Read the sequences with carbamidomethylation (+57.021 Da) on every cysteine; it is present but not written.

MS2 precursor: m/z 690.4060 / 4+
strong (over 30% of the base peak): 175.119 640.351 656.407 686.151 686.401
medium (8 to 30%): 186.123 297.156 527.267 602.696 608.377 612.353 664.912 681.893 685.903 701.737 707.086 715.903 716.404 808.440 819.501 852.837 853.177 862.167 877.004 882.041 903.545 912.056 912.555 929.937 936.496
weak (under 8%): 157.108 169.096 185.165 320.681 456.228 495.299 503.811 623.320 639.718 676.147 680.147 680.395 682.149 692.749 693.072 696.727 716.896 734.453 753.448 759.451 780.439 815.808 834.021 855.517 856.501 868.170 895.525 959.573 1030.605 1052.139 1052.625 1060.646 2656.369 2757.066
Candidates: {"RGQNALPAQPAGLRPPKPPRPASLLR": "probable, 90%"}
PTMs: none
Calculated monoisotopic mass: 2757.5991 Da
Mass error: -1.5 ppm
Share of listed intensity explained: 79%
Protein match: DnaJ homolog subfamily B member 6 (DNAJB6, O75190)
Location: 245-270
Measured neutral mass: 2757.595 Da
Order not fixed by the main ion series: G2-N4, P7-A8, P10-R14, P15-K17, P18-R20, P21-L25
Peak labels: y1 at 175.119, y6 at 656.407, y9^2+ at 503.811, y12^2+ at 664.912, y17^2+ at 912.056, y17^3+ at 608.377, y20^3+ at 707.086, y25^3+ at 868.170, b4 at 456.228, b5 at 527.267, b6 at 640.351, b6^2+ at 320.681, b8 at 808.440, b9 at 936.496, b14^2+ at 715.903, b17^2+ at 877.004, b20^3+ at 701.737, b25^3+ at 862.167, y1-H2O at 157.108, y9-NH3^2+ at 495.299, y13-NH3^2+ at 734.453, y15-NH3^2+ at 819.501, y17-NH3^2+ at 903.545, b6-NH3 at 623.320, a6 at 612.353, precursor-H2O^4+ at 685.903, precursor-NH3^4+ at 686.151, int PA at 169.096, int PAQ at 297.156, precursor-NH3^4+ M+1 at 686.401, b14^2+ M+1 at 716.404, y17^2+ M+1 at 912.555

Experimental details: The specimen is from Homo sapiens. Digestion: trypsin. Which fragmentation method? HCD.